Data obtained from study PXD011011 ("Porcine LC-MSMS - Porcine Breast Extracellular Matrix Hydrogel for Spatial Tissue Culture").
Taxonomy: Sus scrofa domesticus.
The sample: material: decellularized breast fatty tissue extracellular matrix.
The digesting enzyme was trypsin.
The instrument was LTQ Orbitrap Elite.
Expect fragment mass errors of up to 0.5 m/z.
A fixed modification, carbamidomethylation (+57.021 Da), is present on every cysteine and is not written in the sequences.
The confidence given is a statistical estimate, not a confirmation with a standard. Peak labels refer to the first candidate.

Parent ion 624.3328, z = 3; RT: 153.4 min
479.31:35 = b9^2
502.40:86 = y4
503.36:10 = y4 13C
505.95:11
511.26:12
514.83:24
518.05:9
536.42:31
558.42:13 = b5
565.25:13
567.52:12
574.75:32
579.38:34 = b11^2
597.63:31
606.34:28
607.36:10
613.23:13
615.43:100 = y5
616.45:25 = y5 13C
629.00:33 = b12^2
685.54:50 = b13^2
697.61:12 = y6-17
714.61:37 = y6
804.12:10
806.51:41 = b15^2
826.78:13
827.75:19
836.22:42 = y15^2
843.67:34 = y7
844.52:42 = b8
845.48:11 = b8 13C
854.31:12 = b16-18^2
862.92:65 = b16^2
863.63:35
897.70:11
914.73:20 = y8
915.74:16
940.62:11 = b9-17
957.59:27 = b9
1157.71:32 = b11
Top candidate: SIQNDSQAIAEVLNQLK
Reliability: 99%
Precursor mass error: -1.6 ppm; Bond coverage: 10 of 16; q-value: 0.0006; Order taken from the database: S1-I2, Q3-D5, S6-A8, N14-Q15